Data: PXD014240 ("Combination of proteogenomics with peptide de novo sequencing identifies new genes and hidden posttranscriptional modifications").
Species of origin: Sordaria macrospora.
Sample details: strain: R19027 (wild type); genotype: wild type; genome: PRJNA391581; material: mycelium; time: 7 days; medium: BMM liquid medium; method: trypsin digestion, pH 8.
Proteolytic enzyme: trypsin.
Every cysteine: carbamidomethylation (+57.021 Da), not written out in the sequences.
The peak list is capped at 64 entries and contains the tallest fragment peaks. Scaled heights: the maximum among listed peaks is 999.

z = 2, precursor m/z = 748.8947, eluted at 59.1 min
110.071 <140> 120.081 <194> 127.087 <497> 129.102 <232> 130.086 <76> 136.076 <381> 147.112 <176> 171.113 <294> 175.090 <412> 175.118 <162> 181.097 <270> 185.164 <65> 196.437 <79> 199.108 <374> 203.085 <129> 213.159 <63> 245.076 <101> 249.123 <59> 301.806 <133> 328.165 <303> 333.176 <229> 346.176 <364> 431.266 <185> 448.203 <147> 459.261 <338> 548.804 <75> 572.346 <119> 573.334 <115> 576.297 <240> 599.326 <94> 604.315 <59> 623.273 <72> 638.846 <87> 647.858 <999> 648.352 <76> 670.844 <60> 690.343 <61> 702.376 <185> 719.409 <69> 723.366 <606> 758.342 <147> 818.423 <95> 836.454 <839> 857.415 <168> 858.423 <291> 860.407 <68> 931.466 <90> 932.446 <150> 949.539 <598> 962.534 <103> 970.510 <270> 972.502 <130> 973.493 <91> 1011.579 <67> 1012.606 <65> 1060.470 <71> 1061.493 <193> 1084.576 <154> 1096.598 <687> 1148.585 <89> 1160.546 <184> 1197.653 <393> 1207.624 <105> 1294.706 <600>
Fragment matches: 147.112 (y1); 333.176 (y3); 448.203 (y4); 576.297 (y5); 723.366 (y6); 836.454 (y7); 949.539 (y8); 1096.598 (y9); 548.804 (y9^2); 1197.653 (y10); 599.326 (y10^2); 1294.706 (y11); 647.858 (y11^2); 203.085 (b2); 129.102 (y1-H2O); 130.086 (y1-NH3); 638.846 (y11-H2O^2); 175.090 (a2); 171.113 (int PT-CO); 181.097 (int PT-H2O); 199.108 (int PT); 249.123 (int TF); 328.165 (int PTF-H2O); 346.176 (int PTF); 459.261 (int PTFI); 572.346 (int PTFII); 719.409 (int PTFIIF); 120.081 (Imm-F)
Possible sequences:
  AMPTFIIFKDGEK (prob. 0.99)
PTMs: none
Elemental formula: C70H109N15O19S
Calculated mass: 1495.7745 Da
Intensity explained: 64%
Bond coverage: 10 of 12
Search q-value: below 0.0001
Protein: Thioredoxin domain-containing protein (SMACR_04684, A0A8S8ZNI7)
Order not fixed by the main ion series: A1-M2, G11-E12